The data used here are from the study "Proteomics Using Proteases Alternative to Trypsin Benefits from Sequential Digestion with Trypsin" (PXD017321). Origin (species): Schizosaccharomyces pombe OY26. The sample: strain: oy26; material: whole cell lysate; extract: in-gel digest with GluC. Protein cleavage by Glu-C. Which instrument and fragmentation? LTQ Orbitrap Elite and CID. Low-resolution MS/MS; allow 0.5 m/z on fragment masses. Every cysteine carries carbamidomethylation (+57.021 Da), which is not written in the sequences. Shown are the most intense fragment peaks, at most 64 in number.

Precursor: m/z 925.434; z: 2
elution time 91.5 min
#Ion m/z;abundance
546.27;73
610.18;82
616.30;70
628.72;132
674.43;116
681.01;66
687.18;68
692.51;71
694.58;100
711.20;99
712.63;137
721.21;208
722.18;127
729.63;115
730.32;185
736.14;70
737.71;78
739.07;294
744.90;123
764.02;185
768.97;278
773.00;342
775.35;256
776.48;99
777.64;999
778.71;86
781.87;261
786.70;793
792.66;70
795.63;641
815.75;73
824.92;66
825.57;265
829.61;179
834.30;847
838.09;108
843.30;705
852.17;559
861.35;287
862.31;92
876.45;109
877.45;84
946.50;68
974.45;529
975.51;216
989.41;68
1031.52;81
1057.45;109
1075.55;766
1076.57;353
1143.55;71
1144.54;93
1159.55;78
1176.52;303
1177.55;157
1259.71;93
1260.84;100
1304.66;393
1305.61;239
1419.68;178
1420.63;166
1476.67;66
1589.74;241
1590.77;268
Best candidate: SDDCINRLTTQDGLLE (0.99)
Backbone bonds with an ion: 10 of 15; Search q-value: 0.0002; Protein match: Small ribosomal subunit protein eS21 (rps21, P05764); Location: 65-80; Neutral mass: 1848.853 Da
Assignments:
  546.27 y5
  674.43 y6
  739.07 b13²⁺
  775.35 y7
  776.48 y7 M+1
  795.63 b14²⁺
  843.30 b7-H2O
  852.17 b15²⁺
  861.35 b7
  862.31 b7 M+1
  876.45 y8
  946.50 a8
  974.45 b8
  975.51 b8 M+1
  989.41 y9
  1057.45 b9-H2O
  1075.55 b9
  1076.57 b9 M+1
  1159.55 b10-NH3
  1176.52 b10
  1177.55 b10 M+1
  1259.71 y11
  1304.66 b11
  1305.61 b11 M+1
  1419.68 b12
  1420.63 b12 M+1
  1476.67 b13
  1589.74 b14
  1590.77 b14 M+1